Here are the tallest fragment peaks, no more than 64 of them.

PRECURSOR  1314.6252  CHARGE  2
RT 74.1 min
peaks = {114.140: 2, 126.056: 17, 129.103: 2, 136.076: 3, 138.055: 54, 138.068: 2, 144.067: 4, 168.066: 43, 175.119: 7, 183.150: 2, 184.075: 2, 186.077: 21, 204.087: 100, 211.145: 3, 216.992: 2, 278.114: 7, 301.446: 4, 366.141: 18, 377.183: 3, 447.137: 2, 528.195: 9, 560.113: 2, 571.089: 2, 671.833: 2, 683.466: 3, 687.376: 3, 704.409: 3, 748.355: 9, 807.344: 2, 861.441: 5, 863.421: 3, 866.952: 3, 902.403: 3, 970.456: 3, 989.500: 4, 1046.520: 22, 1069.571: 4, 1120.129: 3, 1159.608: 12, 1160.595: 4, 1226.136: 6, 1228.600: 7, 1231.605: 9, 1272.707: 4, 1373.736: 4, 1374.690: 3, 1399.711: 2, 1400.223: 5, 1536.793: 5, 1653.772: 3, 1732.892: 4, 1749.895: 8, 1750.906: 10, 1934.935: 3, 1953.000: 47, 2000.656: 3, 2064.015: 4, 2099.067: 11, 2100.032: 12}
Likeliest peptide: VN[Glycan:HexNAc2Hex2Fuc1]YTLLGQIC[Carbamidomethyl]NLWR picked at isotope +2 (strong)
Chemical formula: C113H180N24O45S
Protein match: Alpha-galactosidase (naga, A0A0R4IJL2)
Residues: 201-214
Protein's organism: Danio rerio
Residues whose order the peaks leave open: V1-N2, C10-W13
Explained peaks: 175.119 is y1; 748.355 is y5; 861.441 is y6; 989.500 is y7; 1046.520 is y8; 1159.608 is y9; 1272.707 is y10; 1373.736 is y11; 687.376 is y11++; 1536.793 is y12; 377.183 is b3; 138.055 is ox HexNAc fragment; 144.067 is ox HexNAc fragment; 168.066 is ox HexNAc-2H2O; 186.077 is ox HexNAc-H2O; 204.087 is ox HexNAc; 366.141 is ox HexHexNAc; 528.195 is ox Hex2HexNAc; 1749.895 is Y0; 1953.000 is Y1; 2099.067 is Y1+Fuc; 278.114 is internal NY; 136.076 is immonium Y; 1750.906 is Y0 M+1

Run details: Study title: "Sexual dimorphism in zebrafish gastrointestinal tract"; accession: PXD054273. Taxonomy: Danio rerio. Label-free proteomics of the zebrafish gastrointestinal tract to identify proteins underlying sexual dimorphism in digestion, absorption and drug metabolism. Recorded for this sample: material: gastrointestinal tract. Enzymatic digestion was performed using trypsin. The instrument was Q Exactive HF, and the fragmentation method was HCD.